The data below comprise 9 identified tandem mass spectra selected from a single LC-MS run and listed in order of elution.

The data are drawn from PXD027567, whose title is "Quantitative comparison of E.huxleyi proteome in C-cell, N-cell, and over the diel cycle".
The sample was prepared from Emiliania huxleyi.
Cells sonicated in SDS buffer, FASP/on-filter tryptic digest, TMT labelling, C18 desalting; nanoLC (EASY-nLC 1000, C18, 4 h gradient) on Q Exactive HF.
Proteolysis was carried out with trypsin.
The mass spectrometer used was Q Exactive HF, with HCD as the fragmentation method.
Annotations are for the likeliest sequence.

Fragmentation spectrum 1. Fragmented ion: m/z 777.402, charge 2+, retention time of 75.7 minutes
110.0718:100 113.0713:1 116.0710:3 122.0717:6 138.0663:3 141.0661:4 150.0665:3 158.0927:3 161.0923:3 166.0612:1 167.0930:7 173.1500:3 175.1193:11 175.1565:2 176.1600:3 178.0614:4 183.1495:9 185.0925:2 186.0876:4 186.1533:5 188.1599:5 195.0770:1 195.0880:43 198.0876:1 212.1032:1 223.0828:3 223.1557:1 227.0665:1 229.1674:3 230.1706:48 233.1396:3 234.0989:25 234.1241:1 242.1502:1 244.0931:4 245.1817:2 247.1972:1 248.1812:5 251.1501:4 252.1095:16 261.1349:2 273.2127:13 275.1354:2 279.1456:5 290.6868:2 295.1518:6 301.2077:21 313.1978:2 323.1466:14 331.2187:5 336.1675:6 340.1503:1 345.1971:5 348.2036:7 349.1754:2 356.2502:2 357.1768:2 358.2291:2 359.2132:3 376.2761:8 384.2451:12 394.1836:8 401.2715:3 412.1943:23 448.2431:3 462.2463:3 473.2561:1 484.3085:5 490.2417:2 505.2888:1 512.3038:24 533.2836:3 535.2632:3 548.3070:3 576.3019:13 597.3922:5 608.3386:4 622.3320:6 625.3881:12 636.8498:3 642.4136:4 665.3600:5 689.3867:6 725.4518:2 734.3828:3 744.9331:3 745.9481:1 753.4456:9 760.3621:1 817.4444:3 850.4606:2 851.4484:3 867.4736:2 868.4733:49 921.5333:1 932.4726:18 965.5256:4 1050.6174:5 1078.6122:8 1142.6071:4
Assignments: {"y2": 161.0923, "y4": 275.1354, "y5": 412.1943, "y7": 622.3320, "b1": 301.2077, "b2": 448.2431, "b3": 576.3019, "b4": 689.3867, "b5": 817.4444, "b6": 932.4726, "b8": 1142.6071, "b2-CH4SO": 384.2451, "b3-CH4SO": 512.3038, "b4-CH4SO": 625.3881, "b5-CH4SO": 753.4456, "b6-CH4SO": 868.4733, "b7-CH4SO": 965.5256, "b8-CH4SO": 1078.6122, "a1": 273.2127, "a3": 548.3070, "internal GGA": 186.0876, "internal HGG": 252.1095, "internal HGGA": 323.1466, "internal PIH": 348.2036, "internal LQD": 357.1768, "internal PIHGG": 462.2463, "internal PIHGGA": 533.2836, "H immonium": 110.0718, "cleaved tag": 230.1706}
Shortlist:
- [+229.1629]-AM[+15.9949]QLQDPIHGGAA (confidence 0.99)
From protein: Uncharacterized protein (EMIHUDRAFT_434980, R1EKK8); Position in protein: 68-80; Organism: Emiliania huxleyi; Measured neutral mass: 1552.789 Da; Stretches of unproven order: P7-I8

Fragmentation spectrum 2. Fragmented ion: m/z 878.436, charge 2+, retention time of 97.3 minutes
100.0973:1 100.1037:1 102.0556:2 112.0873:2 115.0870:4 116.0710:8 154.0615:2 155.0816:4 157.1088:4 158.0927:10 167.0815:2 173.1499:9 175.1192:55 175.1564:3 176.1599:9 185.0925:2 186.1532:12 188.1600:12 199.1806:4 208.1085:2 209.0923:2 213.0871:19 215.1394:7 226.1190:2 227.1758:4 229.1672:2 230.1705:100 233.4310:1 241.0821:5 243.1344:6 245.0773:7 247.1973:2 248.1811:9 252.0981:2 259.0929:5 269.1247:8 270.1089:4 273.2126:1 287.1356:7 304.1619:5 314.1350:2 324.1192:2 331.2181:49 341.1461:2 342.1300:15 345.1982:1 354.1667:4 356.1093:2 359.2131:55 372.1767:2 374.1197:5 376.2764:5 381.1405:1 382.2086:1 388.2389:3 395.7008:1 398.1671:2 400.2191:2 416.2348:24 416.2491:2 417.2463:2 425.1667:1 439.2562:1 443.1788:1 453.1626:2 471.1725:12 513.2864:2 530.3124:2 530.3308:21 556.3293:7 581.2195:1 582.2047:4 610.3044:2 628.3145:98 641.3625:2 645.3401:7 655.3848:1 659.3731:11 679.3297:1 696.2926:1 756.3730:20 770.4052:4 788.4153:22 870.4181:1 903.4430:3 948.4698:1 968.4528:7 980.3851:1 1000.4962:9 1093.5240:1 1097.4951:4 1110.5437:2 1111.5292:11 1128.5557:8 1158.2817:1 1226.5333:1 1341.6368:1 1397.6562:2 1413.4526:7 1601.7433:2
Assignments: {"y1": 175.1192, "y2": 304.1619, "y3": 417.2463, "y4": 530.3308, "y5": 659.3731, "y6": 788.4153, "y7": 903.4430, "y8": 1000.4962, "y9": 1128.5557, "y12": 1397.6562, "b1": 359.2131, "b2": 416.2348, "b3": 513.2864, "b4": 628.3145, "b5": 756.3730, "b7": 968.4528, "b8": 1097.4951, "b9": 1226.5333, "y1-H2O": 157.1088, "y1-NH3": 158.0927, "y2-NH3": 287.1356, "y3-NH3": 400.2191, "y5-H2O": 641.3625, "y6-H2O": 770.4052, "y9-H2O": 1110.5437, "y9-NH3": 1111.5292, "b4-H2O": 610.3044, "a1": 331.2181, "a2": 388.2389, "internal GP": 155.0816, "internal PD-CO": 185.0925, "internal LL-CO": 199.1806, "internal PD": 213.0871, "internal EL-CO": 215.1394, "internal QP": 226.1190, "internal LL": 227.1758, "internal EE-H2O": 241.0821, "internal EL": 243.1344, "internal DE": 245.0773, "internal EE": 259.0929, "internal GPD": 270.1089, "internal PDE-H2O": 324.1192, "internal PDQ": 341.1461, "internal PDE": 342.1300, "internal EEL-H2O": 354.1667, "internal DEE-H2O": 356.1093, "internal EEL": 372.1767, "internal DEE": 374.1197, "internal GPDQ": 398.1671, "internal PDEE": 471.1725, "E immonium": 102.0556, "R-NH3 immonium": 112.0873, "cleaved tag": 230.1705}
Shortlist:
- [+229.1629]-EGPDQPDEELLER (confidence 0.99)
Measured neutral mass: 1754.857 Da; Stretches of unproven order: none

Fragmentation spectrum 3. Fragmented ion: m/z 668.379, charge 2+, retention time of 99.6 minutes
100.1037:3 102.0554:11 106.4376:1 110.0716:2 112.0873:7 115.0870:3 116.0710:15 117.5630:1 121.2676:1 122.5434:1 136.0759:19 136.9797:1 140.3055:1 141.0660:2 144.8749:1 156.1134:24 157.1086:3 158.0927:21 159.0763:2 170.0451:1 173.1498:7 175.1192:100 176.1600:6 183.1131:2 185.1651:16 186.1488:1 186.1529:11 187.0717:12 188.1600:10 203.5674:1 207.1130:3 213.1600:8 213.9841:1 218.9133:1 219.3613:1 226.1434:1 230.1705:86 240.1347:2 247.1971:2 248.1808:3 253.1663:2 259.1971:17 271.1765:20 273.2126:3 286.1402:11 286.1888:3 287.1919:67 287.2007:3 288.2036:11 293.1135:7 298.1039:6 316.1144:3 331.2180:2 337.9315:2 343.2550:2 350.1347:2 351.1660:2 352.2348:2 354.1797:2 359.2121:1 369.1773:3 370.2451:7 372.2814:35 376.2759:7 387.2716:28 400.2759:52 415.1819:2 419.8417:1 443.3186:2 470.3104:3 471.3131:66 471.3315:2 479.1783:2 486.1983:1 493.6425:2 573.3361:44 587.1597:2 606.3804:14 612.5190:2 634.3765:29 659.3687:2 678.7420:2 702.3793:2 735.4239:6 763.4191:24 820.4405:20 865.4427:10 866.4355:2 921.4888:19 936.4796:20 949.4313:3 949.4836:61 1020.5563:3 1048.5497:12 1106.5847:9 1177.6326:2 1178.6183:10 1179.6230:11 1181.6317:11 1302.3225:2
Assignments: {"y1": 175.1192, "y2": 288.2036, "y3": 387.2716, "y5": 573.3361, "y6": 702.3793, "y7": 865.4427, "y8": 936.4796, "b1": 287.1919, "b2": 400.2759, "b3": 471.3131, "b4": 634.3765, "b5": 763.4191, "b6": 820.4405, "b7": 949.4836, "b8": 1048.5497, "y1-H2O": 157.1086, "y1-NH3": 158.0927, "y2-NH3": 271.1765, "y3-NH3": 370.2451, "a1": 259.1971, "a2": 372.2814, "a3": 443.3186, "a4": 606.3804, "a5": 735.4239, "a7": 921.4888, "a8": 1020.5563, "prec-H2O^2": 659.3687, "internal EG-CO": 159.0763, "internal VI-CO": 185.1651, "internal EG": 187.0717, "internal VI": 213.1600, "internal GEV": 286.1402, "internal YE": 293.1135, "internal EGE-H2O": 298.1039, "internal EGE": 316.1144, "internal YEG": 350.1347, "internal EGEV": 415.1819, "internal YEGE": 479.1783, "E immonium": 102.0554, "R-NH3 immonium": 112.0873, "Y immonium": 136.0759, "cleaved tag": 230.1705}
Shortlist:
- [+229.1629]-GIAYEGEVIR (confidence 0.99)
From protein: Large ribosomal subunit protein uL6c (rpl6, Q4G353); Position in protein: 163-172; Organism: Emiliania huxleyi; Measured neutral mass: 1334.743 Da; Stretches of unproven order: none

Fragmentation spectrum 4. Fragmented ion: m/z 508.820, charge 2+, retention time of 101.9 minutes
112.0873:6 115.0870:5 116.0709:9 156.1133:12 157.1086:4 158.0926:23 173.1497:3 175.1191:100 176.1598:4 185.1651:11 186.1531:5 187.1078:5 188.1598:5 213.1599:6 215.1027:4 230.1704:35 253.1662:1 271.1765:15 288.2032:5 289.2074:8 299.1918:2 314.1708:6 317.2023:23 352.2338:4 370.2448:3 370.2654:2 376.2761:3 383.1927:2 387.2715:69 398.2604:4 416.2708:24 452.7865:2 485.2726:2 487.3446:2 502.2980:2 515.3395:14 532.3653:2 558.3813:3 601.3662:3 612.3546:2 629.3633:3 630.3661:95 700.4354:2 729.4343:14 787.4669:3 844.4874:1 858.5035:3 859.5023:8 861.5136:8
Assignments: {"y1": 175.1191, "y2": 288.2032, "y3": 387.2715, "y4": 502.2980, "y5": 601.3662, "y6": 700.4354, "b1": 317.2023, "b2": 416.2708, "b3": 515.3395, "b4": 630.3661, "b5": 729.4343, "y1-H2O": 157.1086, "y1-NH3": 158.0926, "y2-NH3": 271.1765, "y3-NH3": 370.2448, "y4-NH3": 485.2726, "b2-H2O": 398.2604, "b4-H2O": 612.3546, "a1": 289.2074, "a3": 487.3446, "internal VL-CO": 185.1651, "internal VD-CO": 187.1078, "internal VL": 213.1599, "internal VD": 215.1027, "internal VVD": 314.1708, "R-NH3 immonium": 112.0873, "cleaved tag": 230.1704}
Shortlist:
- [+229.1629]-SVVDVLR (confidence 0.98)
From protein: sulfate adenylyltransferase (EMIHUDRAFT_415495, R1DAZ7); Position in protein: 402-408; Organism: Emiliania huxleyi; Measured neutral mass: 1015.625 Da; Stretches of unproven order: none

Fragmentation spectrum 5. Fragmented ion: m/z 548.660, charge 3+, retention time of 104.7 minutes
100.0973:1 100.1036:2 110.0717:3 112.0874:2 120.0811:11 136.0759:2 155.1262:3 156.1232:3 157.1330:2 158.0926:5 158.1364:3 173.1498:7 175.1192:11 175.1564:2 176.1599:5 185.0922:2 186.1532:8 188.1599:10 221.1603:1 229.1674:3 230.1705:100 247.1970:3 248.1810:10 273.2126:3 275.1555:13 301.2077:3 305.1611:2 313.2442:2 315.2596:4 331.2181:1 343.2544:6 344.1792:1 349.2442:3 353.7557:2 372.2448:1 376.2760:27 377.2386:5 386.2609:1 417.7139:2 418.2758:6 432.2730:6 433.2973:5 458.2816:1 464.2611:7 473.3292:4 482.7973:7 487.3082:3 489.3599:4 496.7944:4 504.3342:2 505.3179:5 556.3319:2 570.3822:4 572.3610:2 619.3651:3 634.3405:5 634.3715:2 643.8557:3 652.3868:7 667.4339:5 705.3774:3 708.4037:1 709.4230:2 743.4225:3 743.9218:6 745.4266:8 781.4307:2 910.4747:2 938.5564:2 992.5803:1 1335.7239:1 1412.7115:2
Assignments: {"y1": 376.2760, "y2": 505.3179, "y3": 652.3868, "y4": 781.4307, "y5": 910.4747, "y6^2": 634.3715, "b1": 377.2386, "b3^2": 432.2730, "b4": 992.5803, "b4^2": 496.7944, "y2-H2O": 487.3082, "a1": 349.2442, "F immonium": 120.0811, "cleaved tag": 230.1705}
Shortlist:
- [+229.1629]-FK[+229.1629]EEFEK[+229.1629] (confidence 0.99)
Measured neutral mass: 1642.958 Da; Stretches of unproven order: none

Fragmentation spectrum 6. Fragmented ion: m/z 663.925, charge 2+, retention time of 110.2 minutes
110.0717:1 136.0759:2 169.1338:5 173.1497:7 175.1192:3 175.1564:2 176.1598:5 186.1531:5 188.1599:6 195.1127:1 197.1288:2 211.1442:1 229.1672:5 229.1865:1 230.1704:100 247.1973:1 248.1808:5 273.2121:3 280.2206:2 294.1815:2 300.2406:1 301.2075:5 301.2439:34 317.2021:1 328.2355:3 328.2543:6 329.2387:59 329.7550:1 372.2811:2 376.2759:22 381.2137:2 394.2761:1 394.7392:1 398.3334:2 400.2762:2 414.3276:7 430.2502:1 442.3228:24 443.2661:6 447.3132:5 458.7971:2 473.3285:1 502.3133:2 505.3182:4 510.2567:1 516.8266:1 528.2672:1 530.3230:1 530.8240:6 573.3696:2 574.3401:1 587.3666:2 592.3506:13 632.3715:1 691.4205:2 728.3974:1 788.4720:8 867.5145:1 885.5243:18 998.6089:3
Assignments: {"y1": 376.2759, "y2": 505.3182, "y3": 592.3506, "y4": 691.4205, "y5": 788.4720, "y5^2": 394.7392, "y6": 885.5243, "y6^2": 443.2661, "y7": 998.6089, "b1": 329.2387, "b2": 442.3228, "y3-H2O": 574.3401, "y6-H2O": 867.5145, "a1": 301.2439, "a2": 414.3276, "internal PV-CO": 169.1338, "internal PP": 195.1127, "internal PV": 197.1288, "internal LP": 211.1442, "internal PPV": 294.1815, "internal PPVS": 381.2137, "internal PPVSE": 510.2567, "cleaved tag": 230.1704}
Shortlist:
- [+229.1629]-VLPPVSEK[+229.1629] (confidence 0.99)
From protein: dTDP-glucose 4,6-dehydratase (EHUX00137_LOCUS19325, R1FQ76); Position in protein: 2-9; Organism: Emiliania huxleyi; Measured neutral mass: 1325.835 Da; Stretches of unproven order: none

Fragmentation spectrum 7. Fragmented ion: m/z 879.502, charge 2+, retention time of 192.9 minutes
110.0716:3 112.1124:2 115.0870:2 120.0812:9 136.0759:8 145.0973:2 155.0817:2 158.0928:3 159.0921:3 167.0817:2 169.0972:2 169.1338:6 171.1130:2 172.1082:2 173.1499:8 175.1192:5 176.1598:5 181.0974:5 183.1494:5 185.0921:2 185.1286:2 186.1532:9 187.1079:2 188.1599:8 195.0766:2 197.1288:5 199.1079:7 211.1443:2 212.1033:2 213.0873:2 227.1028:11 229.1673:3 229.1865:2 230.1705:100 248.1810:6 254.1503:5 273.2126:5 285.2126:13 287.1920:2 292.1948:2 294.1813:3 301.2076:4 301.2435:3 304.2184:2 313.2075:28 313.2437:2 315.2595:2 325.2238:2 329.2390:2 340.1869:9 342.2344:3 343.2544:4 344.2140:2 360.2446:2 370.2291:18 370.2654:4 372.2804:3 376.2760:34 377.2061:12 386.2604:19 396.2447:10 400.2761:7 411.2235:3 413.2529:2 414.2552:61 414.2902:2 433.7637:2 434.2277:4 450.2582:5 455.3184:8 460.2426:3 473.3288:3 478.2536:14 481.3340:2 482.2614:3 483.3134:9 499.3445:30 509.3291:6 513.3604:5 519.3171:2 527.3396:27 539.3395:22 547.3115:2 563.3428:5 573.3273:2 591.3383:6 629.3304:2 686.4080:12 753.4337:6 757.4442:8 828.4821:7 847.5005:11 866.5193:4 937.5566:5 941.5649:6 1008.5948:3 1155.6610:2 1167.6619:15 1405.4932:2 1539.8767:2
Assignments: {"y1": 376.2760, "y2": 539.3395, "y3": 686.4080, "y4": 757.4442, "y5": 828.4821, "y6": 941.5649, "y8": 1167.6619, "b1": 377.2061, "b2": 478.2536, "b3": 591.3383, "b2-CH4SO": 414.2552, "b2-H2O": 460.2426, "b3-CH4SO": 527.3396, "b3-H2O": 573.3273, "b5-CH4SO": 753.4337, "b6-CH4SO": 866.5193, "b7-CH4SO": 937.5566, "b8-CH4SO": 1008.5948, "b9-CH4SO": 1155.6610, "a2": 450.2582, "a3": 563.3428, "prec-CH4SO^2": 847.5005, "internal IPE": 340.1869, "internal PELA": 411.2235, "internal PELAA": 482.2614, "internal PELAAF": 629.3304, "F immonium": 120.0812, "Y immonium": 136.0759, "cleaved tag": 230.1705}
Shortlist:
- [+229.1629]-M[+15.9949]TIPELAAFYK[+229.1629] (confidence 0.99)
From protein: phosphopyruvate hydratase (ENO1, R1ELY8); Position in protein: 305-315; Organism: Emiliania huxleyi; Measured neutral mass: 1756.989 Da; Stretches of unproven order: P4-E5

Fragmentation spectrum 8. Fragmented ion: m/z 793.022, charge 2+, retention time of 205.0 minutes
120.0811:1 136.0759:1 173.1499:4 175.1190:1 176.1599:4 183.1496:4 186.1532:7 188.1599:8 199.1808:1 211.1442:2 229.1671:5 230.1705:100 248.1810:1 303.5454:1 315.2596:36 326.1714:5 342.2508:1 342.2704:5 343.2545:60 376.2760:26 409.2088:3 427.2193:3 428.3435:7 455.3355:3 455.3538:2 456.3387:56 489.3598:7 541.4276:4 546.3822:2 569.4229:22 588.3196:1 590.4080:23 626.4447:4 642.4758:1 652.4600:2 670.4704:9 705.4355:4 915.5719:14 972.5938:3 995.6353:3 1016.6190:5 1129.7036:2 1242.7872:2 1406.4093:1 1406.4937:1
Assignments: {"y1": 376.2760, "y2": 489.3598, "y3": 590.4080, "y4": 705.4355, "y6": 915.5719, "y7": 1016.6190, "y8": 1129.7036, "y9": 1242.7872, "b1": 343.2545, "b2": 456.3387, "b3": 569.4229, "b4": 670.4704, "b7": 995.6353, "b4-H2O": 652.4600, "a1": 315.2596, "a2": 428.3435, "a3": 541.4276, "a4": 642.4758, "internal PL-CO": 183.1496, "internal PL": 211.1442, "internal PLD": 326.1714, "internal TPLD": 427.2193, "cleaved tag": 230.1705}
Shortlist:
- [+229.1629]-ILITPLDTLK[+229.1629] (confidence 0.99)
Measured neutral mass: 1584.029 Da; Stretches of unproven order: P5-L6

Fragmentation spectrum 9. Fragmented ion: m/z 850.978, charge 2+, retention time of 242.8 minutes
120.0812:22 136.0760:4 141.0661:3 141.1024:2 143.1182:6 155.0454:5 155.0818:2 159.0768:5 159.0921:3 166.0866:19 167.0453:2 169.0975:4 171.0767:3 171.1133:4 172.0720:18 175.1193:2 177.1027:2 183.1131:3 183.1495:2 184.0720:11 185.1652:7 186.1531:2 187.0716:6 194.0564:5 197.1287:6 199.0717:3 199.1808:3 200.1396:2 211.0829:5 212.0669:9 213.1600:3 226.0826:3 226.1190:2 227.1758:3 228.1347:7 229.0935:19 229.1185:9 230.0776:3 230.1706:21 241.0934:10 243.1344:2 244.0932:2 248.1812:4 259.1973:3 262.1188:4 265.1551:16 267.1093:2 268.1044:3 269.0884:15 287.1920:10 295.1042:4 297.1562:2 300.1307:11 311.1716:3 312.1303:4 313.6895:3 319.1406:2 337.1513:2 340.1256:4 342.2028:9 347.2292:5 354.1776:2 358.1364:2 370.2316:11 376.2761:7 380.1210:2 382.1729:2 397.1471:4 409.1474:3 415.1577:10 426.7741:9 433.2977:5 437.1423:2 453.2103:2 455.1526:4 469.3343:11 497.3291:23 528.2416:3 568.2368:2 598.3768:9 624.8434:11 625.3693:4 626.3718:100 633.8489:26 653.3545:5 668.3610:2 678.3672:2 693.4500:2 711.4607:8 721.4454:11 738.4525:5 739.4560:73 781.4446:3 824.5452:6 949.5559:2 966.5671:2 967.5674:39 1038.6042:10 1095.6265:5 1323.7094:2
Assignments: {"y1": 166.0866, "y2": 265.1551, "b1": 287.1920, "b3": 497.3291, "b4": 626.3718, "b5": 739.4560, "b7": 967.5674, "b8": 1038.6042, "b9": 1095.6265, "b12": 1323.7094, "b5-H2O": 721.4454, "b7-H2O": 949.5559, "a1": 259.1973, "a3": 469.3343, "a4": 598.3768, "a5": 711.4607, "internal GI-CO": 143.1182, "internal DA-CO": 159.0768, "internal GI": 171.1133, "internal GN": 172.0720, "internal IV-CO": 185.1652, "internal DA": 187.0716, "internal LL-CO": 199.1808, "internal IV": 213.1600, "internal LL": 227.1758, "internal GGI": 228.1347, "internal GNG": 229.0935, "internal LD": 229.1185, "internal LE": 243.1344, "internal DAG": 244.0932, "internal AGNG": 300.1307, "internal LLD": 342.2028, "internal DAGN": 358.1364, "F immonium": 120.0812, "cleaved tag": 230.1706}
Shortlist:
- [+229.1629]-GPLELLDAGNGGIVF (confidence 0.99)
Measured neutral mass: 1699.941 Da; Stretches of unproven order: P2-L3, L6-D7, N10-G12